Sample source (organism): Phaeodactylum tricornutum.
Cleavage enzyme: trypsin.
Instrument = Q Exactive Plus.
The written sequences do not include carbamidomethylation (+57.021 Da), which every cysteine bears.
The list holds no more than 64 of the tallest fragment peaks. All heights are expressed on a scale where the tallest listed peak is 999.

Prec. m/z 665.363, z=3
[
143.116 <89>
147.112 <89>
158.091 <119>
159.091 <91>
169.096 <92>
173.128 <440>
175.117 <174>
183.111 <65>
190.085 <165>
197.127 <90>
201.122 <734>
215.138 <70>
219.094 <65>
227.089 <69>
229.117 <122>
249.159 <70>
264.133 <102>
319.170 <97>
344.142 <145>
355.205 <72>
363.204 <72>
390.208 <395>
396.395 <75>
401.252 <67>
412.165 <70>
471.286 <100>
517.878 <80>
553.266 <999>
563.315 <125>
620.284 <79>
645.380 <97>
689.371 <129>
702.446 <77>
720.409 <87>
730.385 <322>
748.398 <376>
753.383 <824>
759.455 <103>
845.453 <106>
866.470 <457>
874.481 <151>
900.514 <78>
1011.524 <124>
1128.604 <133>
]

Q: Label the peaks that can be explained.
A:
175.117  y1 +R
319.170  y3 +SG
390.208  y4 +A
553.266  y5 +Y
753.383  y7 +SL
866.470  y8 +L
169.096  b2 +AP
748.398  b7
845.453  b8 +P
1128.604  b11 +PSV
158.091  y1-NH3
730.385  b7-H2O
1011.524  b10-H2O
173.128  int LS-CO
183.111  int LS-H2O
201.122  int LS

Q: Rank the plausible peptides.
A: APALFFTPPSVLSLYASGR, probability 99%